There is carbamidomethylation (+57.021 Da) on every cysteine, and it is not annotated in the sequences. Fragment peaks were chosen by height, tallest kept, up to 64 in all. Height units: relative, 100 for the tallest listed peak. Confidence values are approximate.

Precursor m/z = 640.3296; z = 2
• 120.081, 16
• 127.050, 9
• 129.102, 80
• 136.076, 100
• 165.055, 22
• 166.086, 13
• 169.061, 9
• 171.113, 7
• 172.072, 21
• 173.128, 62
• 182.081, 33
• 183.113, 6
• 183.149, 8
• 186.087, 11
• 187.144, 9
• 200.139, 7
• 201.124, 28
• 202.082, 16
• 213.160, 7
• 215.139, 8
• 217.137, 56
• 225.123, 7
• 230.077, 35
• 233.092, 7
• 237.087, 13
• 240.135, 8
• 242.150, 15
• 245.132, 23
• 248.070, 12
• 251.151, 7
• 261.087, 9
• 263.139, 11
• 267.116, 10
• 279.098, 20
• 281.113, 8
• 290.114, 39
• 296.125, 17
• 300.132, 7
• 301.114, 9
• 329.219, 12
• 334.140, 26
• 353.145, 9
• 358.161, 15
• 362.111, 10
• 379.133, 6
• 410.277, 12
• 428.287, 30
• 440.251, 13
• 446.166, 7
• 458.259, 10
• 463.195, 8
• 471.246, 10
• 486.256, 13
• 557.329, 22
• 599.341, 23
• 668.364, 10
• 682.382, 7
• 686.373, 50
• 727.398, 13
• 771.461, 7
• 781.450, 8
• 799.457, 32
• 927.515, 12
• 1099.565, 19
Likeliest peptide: SLKVEELQGNY (confidence 99%)
PTMs: none; Elemental formula: C56H90N14O20; Monoisotopic mass: 1278.6456 Da; Precursor error: -0.7 ppm; Matched intensity: 45%; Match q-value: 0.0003; Residues whose order the peaks leave open: S1-L2
Fragment annotation: 182.081 [y1], 296.125 [y2], 353.145 [y3], 201.124 [b2], 329.219 [b3], 428.287 [b4], 557.329 [b5], 686.373 [b6], 799.457 [b7], 927.515 [b8], 279.098 [y2-NH3], 463.195 [y4-H2O], 183.113 [b2-H2O], 410.277 [b4-H2O], 668.364 [b6-H2O], 781.450 [b7-H2O], 173.128 [a2], 771.461 [a7], 300.132 [internal QGN], 358.161 [internal VEE], 471.246 [internal VEEL], 486.256 [internal KVEE], 136.076 [immonium Y]

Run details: Sample source (organism): Caenorhabditis elegans. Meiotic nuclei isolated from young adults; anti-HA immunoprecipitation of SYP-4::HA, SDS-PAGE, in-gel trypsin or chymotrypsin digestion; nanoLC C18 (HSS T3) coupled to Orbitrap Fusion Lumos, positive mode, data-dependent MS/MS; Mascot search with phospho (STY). Sample conditions: strain: syp-4::ha(ie29); gfp::cosa-1(meIs8); genotype: HA-tagged SYP-4, GFP-tagged COSA-1; material: meiotic nuclei from germline; time: young adult (48 hours after L1); medium: peptone-enriched nematode growth medium with E. coli OP50; treatment: bait: anti-HA antibody (SYP-4::HA); extract: anti-HA immunoprecipitation, in-gel digestion. Protein cleavage by chymotrypsin.